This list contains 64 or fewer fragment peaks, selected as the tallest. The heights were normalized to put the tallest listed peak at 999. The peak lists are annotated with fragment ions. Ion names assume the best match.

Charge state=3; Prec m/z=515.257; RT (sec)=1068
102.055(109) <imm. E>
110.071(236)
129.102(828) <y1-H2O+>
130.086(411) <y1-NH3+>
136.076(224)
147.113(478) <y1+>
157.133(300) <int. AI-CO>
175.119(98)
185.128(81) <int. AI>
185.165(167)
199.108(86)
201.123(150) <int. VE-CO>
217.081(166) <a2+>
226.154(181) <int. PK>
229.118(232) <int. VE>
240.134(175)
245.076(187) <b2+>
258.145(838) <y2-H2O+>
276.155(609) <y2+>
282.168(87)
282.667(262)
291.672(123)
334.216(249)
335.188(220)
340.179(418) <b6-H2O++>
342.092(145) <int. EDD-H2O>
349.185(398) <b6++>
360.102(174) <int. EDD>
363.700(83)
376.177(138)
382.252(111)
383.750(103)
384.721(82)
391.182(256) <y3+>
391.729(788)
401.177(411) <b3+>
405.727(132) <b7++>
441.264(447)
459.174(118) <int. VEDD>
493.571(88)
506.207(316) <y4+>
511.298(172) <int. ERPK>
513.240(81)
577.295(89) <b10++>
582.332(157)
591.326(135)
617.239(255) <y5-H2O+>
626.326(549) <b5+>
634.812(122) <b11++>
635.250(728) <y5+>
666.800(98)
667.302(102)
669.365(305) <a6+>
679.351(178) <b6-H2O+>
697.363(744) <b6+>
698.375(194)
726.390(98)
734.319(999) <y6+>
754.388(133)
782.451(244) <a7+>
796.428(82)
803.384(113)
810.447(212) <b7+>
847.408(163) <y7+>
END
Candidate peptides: {"DERPKAIVEDDEK": "99%"}
Mods: none; Chemical formula: C64H106N18O26; Calculated mass: 1542.7526 Da; Intensity explained: 70%; Bonds covered: 10 of 12; Observed mass: 1542.749 Da; Residues the ladder does not order: D1-E2, P4-K5

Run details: Sample conditions: run type: standard. How were the ions fragmented? By HCD. Sample: chemically synthesised peptides.